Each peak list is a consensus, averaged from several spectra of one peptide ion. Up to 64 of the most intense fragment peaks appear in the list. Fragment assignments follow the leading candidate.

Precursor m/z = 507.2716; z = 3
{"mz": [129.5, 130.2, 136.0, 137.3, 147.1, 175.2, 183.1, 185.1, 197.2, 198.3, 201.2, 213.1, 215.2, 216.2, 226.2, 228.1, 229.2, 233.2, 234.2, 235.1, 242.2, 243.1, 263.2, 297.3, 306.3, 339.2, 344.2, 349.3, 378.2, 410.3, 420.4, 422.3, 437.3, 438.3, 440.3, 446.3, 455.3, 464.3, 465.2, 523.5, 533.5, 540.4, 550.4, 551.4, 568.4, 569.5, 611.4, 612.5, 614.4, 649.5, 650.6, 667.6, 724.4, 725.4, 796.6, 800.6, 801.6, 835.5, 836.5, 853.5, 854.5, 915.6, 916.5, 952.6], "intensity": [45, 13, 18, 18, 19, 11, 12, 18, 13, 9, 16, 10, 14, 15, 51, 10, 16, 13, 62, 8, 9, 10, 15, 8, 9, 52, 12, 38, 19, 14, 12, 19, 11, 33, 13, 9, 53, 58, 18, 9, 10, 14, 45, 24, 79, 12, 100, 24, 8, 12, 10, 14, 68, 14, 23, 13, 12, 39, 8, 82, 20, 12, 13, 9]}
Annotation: 147.1 y(1) +K; 234.2 y(2) +S; 349.3 y(3) +D; 175.2 y(3)^2; 464.3 y(4) +D; 611.4 y(5) +F; 306.3 y(5)^2; 724.4 y(6) +L; 853.5 y(7) +E; 952.6 y(8) +V; 533.5 y(9)^2 +L; 568.4 b(5); 667.6 b(6) +V; 796.6 b(7) +E; 130.2 y(1)-NH3; 216.2 y(2)-H2O; 437.3 b(4)-H2O; 438.3 b(4)-NH3; 550.4 b(5)-H2O; 649.5 b(6)-H2O; 540.4 a(5); 446.3 y(4)-H2O or b(8)-H2O^2; 455.3 b(4) or b(8)^2; 465.2 y(4) 13C; 569.5 b(5) 13C; 612.5 y(5) 13C; 725.4 y(6) 13C; 854.5 y(7) 13C
Possible identities: {"KTPQLVELFDDSK": "99%"}
Modifications: none
Elemental formula: C68H110N16O23

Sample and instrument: This sample is of Zea mays origin. Fragmentation was carried out by HCD. Fragment tolerance: 0.5 m/z.